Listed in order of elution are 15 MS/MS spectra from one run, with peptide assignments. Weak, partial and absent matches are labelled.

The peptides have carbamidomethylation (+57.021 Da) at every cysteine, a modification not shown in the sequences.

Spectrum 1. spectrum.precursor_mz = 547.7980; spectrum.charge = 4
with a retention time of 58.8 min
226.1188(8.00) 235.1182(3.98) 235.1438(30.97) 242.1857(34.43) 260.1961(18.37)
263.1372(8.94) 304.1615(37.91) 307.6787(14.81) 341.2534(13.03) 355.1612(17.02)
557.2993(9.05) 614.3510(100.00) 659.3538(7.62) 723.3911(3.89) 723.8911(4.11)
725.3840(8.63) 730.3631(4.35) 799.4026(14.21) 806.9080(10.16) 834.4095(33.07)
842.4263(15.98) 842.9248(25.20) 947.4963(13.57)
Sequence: LKVYAGAAHPHTAQQPQELK at M+1
Estimated confidence: fairly high
Modifications: none; Source protein: Large ribosomal subunit protein uL13 (rplM, Q88N97); Residues whose order the peaks leave open: L1-K2, G6-A13, P16-E18, L19-K20
Peak labels:
y5+: 614.3510
b2+: 242.1857
int VY-CO: 235.1438
y16++ 13C: 842.9248
y2+: 260.1961
int PQE: 355.1612
y16++: 842.4263
y5++: 307.6787
b3+: 341.2534
y15++: 806.9080
int VY: 263.1372
y6-NH3+: 725.3840
int QP: 226.1188
b13++: 659.3538
b14++ 13C: 723.8911
int HP: 235.1182
b14++: 723.3911

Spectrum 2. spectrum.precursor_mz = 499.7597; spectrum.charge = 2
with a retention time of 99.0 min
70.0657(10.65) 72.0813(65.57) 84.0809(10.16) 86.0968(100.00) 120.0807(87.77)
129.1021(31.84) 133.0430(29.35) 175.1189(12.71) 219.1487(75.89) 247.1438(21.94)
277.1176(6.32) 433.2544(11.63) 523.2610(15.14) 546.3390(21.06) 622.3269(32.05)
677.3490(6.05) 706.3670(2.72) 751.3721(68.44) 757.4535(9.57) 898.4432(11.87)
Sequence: VFEVNYAR at M+1
Estimated confidence: high
Modifications: none; Source protein: DNA helicase-related protein (PP_3691, Q88GN0); Residues whose order the peaks leave open: N5-A7
Peak labels:
imm F: 120.0807
a2+: 219.1487
y6+: 751.3721
imm V: 72.0813
y5+: 622.3269
b2+: 247.1438
y4+: 523.2610
y1+: 175.1189
y7+: 898.4432
int FE: 277.1176

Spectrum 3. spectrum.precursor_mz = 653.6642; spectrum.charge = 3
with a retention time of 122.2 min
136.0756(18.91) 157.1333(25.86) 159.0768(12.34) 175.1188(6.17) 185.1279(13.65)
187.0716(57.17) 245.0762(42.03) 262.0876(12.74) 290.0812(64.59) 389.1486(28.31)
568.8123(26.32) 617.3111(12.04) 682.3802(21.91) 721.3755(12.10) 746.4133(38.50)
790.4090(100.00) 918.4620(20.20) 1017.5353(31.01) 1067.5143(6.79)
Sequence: AIQKPAHINYINQFGED at M+1
Estimated confidence: fairly high
Modifications: none; Source protein: Phosphotyrosine-protein phosphatase (PP_1926, Q88LK5); Residues whose order the peaks leave open: A1-I2, Q3-Y10, I11-N12, F14-D17
Peak labels:
y2-H2O+: 245.0762
b13++: 746.4133
b10++: 568.8123
a2+: 157.1333
b12++: 682.3802
imm Y: 136.0756
b2+: 185.1279

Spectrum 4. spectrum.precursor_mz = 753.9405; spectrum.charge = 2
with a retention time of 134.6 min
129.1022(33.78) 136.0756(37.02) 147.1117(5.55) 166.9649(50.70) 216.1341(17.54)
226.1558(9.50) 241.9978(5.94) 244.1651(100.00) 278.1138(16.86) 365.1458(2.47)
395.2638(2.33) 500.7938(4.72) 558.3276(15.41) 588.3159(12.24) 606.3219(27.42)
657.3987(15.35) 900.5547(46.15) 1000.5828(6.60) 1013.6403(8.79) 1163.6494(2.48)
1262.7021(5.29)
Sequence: YNSKLPVVVYVPK at M+1
Estimated confidence: high
Modifications: none; Source protein: Ecotin (eco, Q88IC7); Residues whose order the peaks leave open: Y1-N2, P6-V9
Peak labels:
y2+: 244.1651
y8+: 900.5547
imm Y: 136.0756
y1-H2O+: 129.1022
b5+: 606.3219
int SK: 216.1341
b2+: 278.1138
int PVVVY: 558.3276
int PVVVYV: 657.3987
b5-H2O+: 588.3159
y2-H2O+: 226.1558
y9+: 1013.6403
b9+: 1000.5828
y1+: 147.1117
b11+: 1262.7021
b9++: 500.7938
b10+: 1163.6494
b3+: 365.1458
int PVVV: 395.2638

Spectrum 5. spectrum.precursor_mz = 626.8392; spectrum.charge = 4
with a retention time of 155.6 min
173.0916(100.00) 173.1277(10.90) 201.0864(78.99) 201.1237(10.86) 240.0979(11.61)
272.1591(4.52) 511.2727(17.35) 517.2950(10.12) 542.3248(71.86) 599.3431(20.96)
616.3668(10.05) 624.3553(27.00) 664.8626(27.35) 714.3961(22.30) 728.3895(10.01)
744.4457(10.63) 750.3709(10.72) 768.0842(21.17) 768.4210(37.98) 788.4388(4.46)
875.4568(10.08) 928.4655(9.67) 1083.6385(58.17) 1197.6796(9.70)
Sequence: AEASLKEQAFVMNPEIKVGELAK at M+2
Estimated confidence: fairly high
Modifications: none; Source protein: Elongation factor Ts (tsf, Q88MH9); Residues whose order the peaks leave open: A1-E2, A3-A9, P14-K17, G19-K23
Peak labels:
a2+: 173.0916
b2+: 201.0864
y10++: 542.3248
y10+: 1083.6385
y21+++ 13C: 768.4210
y12++: 664.8626
y13++: 714.3961
y21+++: 768.0842
y11++: 599.3431
y2-NH3+: 201.1237
y5+: 517.2950
y6+: 616.3668
y11+: 1197.6796
b9+: 928.4655
int ASL: 272.1591

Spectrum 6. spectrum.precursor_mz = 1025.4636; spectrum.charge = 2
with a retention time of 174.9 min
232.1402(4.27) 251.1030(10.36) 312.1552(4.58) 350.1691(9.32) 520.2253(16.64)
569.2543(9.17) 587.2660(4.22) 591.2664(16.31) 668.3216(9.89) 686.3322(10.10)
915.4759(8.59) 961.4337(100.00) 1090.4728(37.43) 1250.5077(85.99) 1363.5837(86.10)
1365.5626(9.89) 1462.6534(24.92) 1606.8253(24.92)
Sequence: ESLEQVLCEPCLACQGR at M+1
Estimated confidence: medium
Alternative assignments: ESLEQVLCEPCIACQGR at M+1 (very low)
The sequence fits with Ile and with Leu.
Peak labels for the leading candidate:
y8+: 961.4337
y11+: 1363.5837
y10+: 1250.5077
y9+: 1090.4728
y12+: 1462.6534
y4+: 520.2253
y5+: 591.2664
b6+: 686.3322
b6-H2O+: 668.3216
b5-H2O+: 569.2543
b3-H2O+: 312.1552
y2+: 232.1402
b5+: 587.2660

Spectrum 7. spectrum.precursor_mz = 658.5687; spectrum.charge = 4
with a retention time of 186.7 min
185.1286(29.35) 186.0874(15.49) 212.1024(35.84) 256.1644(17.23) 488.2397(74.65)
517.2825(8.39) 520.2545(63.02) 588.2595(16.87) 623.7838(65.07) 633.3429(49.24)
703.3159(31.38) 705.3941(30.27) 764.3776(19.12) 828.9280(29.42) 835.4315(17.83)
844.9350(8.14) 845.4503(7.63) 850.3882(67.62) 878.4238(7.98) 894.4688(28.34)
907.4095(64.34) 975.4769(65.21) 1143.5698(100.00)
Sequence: CSRGELFGPGNAQLPAPNMLMVDR at M+1
Estimated confidence: medium
Alternative assignments: CSRGELFGPGNAQ[+0.9840]LPAPNMLMVDR (very low)
The extra dalton could be deamidation or an isotope peak.
Source protein: 3-hydroxydecanoyl-[acyl-carrier-protein] dehydratase (fabA, Q88FC4)
Peak labels for the leading candidate:
y10+: 1143.5698
y8++: 488.2397
b7+: 850.3882
y8+: 975.4769
b12++: 623.7838
b8+: 907.4095
y4+: 520.2545
y5+: 633.3429
int PN: 212.1024
b6+: 703.3159
y6+: 764.3776
b11++: 588.2595
int NA: 186.0874
y7+: 878.4238

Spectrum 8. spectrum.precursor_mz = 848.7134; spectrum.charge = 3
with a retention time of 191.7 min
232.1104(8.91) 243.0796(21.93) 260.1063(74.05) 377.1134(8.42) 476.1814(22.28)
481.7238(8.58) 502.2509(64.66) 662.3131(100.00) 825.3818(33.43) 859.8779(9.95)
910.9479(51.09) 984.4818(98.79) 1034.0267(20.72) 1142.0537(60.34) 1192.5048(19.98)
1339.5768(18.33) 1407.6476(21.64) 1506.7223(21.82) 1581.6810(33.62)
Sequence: DFNDGREVAGMFLEHYPGMTEK at M+1
Estimated confidence: low
Peak labels:
y6+: 662.3131
int AGM: 260.1063
b14+: 1581.6810
y7+: 825.3818
b11+: 1192.5048
b12+: 1339.5768
b15++: 859.8779
y8++: 481.7238

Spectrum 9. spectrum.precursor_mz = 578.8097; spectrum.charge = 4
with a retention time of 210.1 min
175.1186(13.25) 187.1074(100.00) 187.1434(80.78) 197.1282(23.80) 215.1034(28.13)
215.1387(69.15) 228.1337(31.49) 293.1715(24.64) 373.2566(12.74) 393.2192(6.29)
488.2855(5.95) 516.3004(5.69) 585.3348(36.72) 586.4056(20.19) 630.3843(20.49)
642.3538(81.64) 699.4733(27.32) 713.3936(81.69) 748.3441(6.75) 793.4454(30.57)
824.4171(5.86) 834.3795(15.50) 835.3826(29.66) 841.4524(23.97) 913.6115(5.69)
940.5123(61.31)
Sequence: DVLNAAEKEGVMVLQAGPDVVR at M+2
Estimated confidence: fairly high
Modifications: none; Source protein: Acetylornithine aminotransferase (argD, P59319); Residues whose order the peaks leave open: D1-V2, L3-K8, E9-Q15
Peak labels:
a2+: 187.1074
y7+: 713.3936
y6+: 642.3538
y5+: 585.3348
int LN: 228.1337
b2+: 215.1034
y5++: 293.1715
b8+: 841.4524
y1+: 175.1186
y3+: 373.2566
y4+: 488.2855
b8-NH3+: 824.4171

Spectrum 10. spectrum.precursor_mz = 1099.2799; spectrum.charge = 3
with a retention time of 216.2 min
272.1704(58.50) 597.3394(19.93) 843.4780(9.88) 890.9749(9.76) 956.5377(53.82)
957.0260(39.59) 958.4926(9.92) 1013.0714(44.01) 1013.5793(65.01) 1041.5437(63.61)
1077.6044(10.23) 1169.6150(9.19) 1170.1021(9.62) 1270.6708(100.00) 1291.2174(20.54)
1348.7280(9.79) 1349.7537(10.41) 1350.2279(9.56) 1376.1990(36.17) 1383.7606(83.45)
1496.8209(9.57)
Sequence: GTVVELDHLAAAIKDKHLIGAAIDVFPVEPR at M+1
Estimated confidence: fairly high
Modifications: none; Source protein: D-3-phosphoglycerate dehydrogenase (serA, Q88CM5); Residues whose order the peaks leave open: G1-L6, H8-H17, G20-I23, V25-F26, P27-E29, P30-R31
Peak labels:
y12+: 1270.6708
y13+: 1383.7606
b19++ 13C: 1013.5793
y2+: 272.1704
b18++: 956.5377
b19++: 1013.0714
y24++: 1291.2174
y5+: 597.3394
b26++: 1349.7537
y8+: 958.4926
y7+: 843.4780
y25++: 1348.7280
b17-H2O++: 890.9749
y14+: 1496.8209

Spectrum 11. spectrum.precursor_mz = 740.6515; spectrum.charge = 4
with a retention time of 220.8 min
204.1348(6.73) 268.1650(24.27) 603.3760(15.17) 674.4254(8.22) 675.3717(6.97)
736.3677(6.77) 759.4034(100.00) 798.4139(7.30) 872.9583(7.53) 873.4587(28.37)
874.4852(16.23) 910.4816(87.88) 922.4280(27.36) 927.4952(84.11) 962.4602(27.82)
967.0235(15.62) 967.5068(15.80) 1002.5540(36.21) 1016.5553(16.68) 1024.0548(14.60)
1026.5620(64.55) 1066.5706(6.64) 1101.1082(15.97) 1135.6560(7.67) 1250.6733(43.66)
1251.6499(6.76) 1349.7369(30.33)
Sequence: KAPDFTVPAVLGNGEIVDSFNLASAIKGK at M+1
Estimated confidence: fairly high
Modifications: none; Source protein: Thioredoxin peroxidase (tsaA, Q88NW9); Residues whose order the peaks leave open: K1-V7, P8-A9, G12-I16, S19-L22, S24-K27, G28-K29
Peak labels:
b7+: 759.4034
y18++: 910.4816
b9+: 927.4952
b10+: 1026.5620
y12+: 1250.6733
y13+: 1349.7369
y17-NH3++: 873.4587
int VPA: 268.1650
y20++: 1016.5553
y19++: 967.0235
y6+: 603.3760
y7+: 674.4254
y11+: 1135.6560
y17-H2O++: 872.9583
y13++: 675.3717
y2+: 204.1348

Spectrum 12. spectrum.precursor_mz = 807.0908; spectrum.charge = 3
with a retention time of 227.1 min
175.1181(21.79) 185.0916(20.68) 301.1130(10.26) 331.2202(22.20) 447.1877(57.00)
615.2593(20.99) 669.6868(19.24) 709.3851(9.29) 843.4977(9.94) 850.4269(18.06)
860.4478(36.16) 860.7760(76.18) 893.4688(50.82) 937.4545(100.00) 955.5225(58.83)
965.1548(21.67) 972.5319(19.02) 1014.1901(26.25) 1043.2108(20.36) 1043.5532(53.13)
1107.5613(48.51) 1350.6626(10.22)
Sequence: LPQIEQVFIGGEGLSDQEFAIK at M+1
Estimated confidence: fairly high
Modifications: none; Source protein: Glutamate synthase [NADPH] large chain (gltB, Q88CV4); Residues whose order the peaks leave open: L1-Q6, V7-F8, G10-E12, G13-L14, D16-K22
Peak labels:
y8+: 937.4545
b8+: 955.5225
y10+: 1107.5613
y7+: 850.4269
int GGEG: 301.1130
y13+: 1350.6626
b6+: 709.3851

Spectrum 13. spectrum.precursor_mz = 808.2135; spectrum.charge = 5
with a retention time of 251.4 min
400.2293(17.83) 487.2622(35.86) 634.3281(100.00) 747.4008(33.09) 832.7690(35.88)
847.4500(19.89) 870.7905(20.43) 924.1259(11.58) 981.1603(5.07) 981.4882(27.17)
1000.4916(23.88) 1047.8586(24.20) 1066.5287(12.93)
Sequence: TVIDNLAEGRDFIEIDGQNRHVLSYLGDFLFSPQR at M+2
Estimated confidence: low
Peak labels:
y5+: 634.3281
y4+: 487.2622
b28+++: 1047.8586
y3+: 400.2293
y9+: 1066.5287

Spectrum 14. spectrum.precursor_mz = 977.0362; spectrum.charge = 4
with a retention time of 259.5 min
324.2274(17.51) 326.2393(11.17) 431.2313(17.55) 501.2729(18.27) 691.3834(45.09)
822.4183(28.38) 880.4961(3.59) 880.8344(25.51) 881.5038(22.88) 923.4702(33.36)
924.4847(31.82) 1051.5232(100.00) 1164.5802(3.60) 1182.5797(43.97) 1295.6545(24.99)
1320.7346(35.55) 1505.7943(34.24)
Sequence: QAPWILWITDLSIKDPFFILPIIMGATMFIQQR at M+2
Estimated confidence: fairly high
Modifications: none; Source protein: Membrane protein insertase YidC (yidC, P0A140); Residues whose order the peaks leave open: Q1-L20, P21-I22, G25-A26, F29-I30, Q31-R33
Peak labels:
y9+: 1051.5232
y5+: 691.3834
y10+: 1182.5797
y13+: 1505.7943
y7+: 923.4702
y6+: 822.4183
y11+: 1295.6545
y3+: 431.2313
int ILP: 324.2274
y10-H2O+: 1164.5802

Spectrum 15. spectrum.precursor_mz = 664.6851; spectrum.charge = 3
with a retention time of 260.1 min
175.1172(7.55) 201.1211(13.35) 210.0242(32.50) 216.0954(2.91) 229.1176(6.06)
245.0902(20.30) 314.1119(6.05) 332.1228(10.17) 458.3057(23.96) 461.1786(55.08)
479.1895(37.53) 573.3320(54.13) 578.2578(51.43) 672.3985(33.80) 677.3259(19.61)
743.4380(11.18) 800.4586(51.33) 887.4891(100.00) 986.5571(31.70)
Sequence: FN[-17.0265]SFVVESLVSGAVDALVR
Estimated confidence: medium
Peak labels:
y9+: 887.4891
b4-H2O+: 461.1786
y5+: 573.3320
b5+: 578.2578
y8+: 800.4586
b4+: 479.1895
y6+: 672.3985
y10+: 986.5571
y4+: 458.3057
b2+: 245.0902
b6+: 677.3259
int SL: 201.1211
y7+: 743.4380
b3+: 332.1228
y1+: 175.1172
int VE: 229.1176
b3-H2O+: 314.1119
int SGA: 216.0954

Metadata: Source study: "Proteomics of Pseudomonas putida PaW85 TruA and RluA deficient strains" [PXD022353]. The sample under study is from Pseudomonas putida KT2440. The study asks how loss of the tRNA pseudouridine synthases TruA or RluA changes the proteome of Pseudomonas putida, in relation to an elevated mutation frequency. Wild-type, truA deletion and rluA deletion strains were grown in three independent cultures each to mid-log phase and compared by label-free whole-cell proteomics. Cells grown in M9 glucose + casamino acids to mid-log (OD580 ~1.0); whole-cell proteome trypsin digested; label-free LC-MS/MS on Agilent 1200 nanoLC with LTQ Orbitrap XL; MaxQuant/Perseus quantification. Sample details: strain: PaW85 (KT2440 isogenic); material: whole cells; genotype: truA deletion; medium: M9 glucose + casamino acids; time: mid-log phase. Proteolysis was carried out with trypsin. Analysis was carried out on LTQ Orbitrap XL.